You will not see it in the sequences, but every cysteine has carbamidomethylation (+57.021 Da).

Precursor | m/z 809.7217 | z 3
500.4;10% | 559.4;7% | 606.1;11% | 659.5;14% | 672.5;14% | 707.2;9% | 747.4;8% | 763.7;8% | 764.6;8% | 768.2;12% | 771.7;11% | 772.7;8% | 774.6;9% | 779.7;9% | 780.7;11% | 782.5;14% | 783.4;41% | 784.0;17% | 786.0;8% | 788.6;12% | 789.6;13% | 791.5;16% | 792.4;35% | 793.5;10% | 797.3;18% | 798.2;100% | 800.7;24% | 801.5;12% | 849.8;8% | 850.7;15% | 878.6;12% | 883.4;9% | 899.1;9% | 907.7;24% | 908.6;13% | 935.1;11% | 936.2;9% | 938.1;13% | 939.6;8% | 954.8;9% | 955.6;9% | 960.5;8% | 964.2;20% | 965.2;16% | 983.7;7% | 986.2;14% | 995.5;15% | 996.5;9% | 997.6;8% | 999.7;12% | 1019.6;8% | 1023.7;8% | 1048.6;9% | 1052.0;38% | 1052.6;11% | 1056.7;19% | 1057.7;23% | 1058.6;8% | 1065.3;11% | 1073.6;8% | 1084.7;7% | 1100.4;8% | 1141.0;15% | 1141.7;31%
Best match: M[+15.9949]QTYEVDLNTCGPMVLDALIK (prob. 99%)
PTMs: oxidation on M1
Molecular formula: C104H171N25O35S3
Calculated mass: 2426.1532 Da
Mass error: -4.1 ppm
Bonds covered: 9 of 20
Order not fixed by the main ion series: M1-D7, L8-N9, T10-C11, D17-L19, I20-K21
Marked peaks:
559.4: y5
659.5: y12++
672.5: y6
763.7: b13++
771.7: y7
878.6: b15++
883.4: b7
935.1: b16++
983.7: b17-H2O++
999.7: y9
1056.7: y10
1084.7: b19++
1141.0: b20++ or y20++

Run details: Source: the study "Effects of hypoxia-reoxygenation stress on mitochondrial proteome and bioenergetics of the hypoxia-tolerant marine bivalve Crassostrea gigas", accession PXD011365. The sample analysed here came from Magallana gigas. Sample conditions: material: gill mitochondria; extract: phosphoprotein-enriched mitochondrial proteins. Protease: trypsin. Fragments were measured at unit resolution, so match them within 0.5 m/z.